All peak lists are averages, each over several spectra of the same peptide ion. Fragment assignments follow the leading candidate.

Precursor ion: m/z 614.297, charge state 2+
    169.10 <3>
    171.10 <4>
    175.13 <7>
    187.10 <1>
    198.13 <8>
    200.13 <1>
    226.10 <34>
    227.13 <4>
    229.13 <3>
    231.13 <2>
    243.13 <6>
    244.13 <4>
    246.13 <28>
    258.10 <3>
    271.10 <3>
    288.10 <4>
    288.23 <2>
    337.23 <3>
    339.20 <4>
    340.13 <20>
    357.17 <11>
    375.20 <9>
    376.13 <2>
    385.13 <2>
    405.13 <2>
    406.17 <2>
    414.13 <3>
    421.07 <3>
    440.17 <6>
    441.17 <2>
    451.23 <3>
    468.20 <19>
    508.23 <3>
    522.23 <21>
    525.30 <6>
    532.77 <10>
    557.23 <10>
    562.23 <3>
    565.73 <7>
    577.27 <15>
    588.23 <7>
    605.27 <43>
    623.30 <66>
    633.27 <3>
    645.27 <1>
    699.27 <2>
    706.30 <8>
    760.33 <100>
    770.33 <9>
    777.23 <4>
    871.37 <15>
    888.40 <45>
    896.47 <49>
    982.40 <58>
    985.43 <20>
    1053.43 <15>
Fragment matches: 175.13 [y1 +R] | 246.13 [y2 +A] | 375.20 [y3 +E] | 522.23 [y4 +F] | 623.30 [y5 +T] | 760.33 [y6 +H] | 888.40 [y7 +Q] | 565.73 [y9++ +QN] | 226.10 [b2 +PQ] | 340.13 [b3 +N] | 468.20 [b4 +Q] | 706.30 [b6 +HT] | 982.40 [b8 +FE] | 1053.43 [b9 +A] | 229.13 [y2-NH3] | 357.17 [y3-H2O] | 871.37 [y7-NH3] | 985.43 [y8-NH3] | 451.23 [b4-NH3] | 588.23 [b5-NH3] | 198.13 [a2] | 440.17 [a4] | 577.27 [a5] | 376.13 [y3 isotope]
Ranked matches: {"PQNQHTFEAR": "99%"}
Mods: none
Elemental formula: C52H78N18O17
Cleavages seen: 9 of 9
Protein's organism: Rattus norvegicus
Order not shown by the fragments: none

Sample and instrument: The sample was taken from Rattus norvegicus. Fragmentation = CID. Fragment m/z values are accurate only to about 0.5.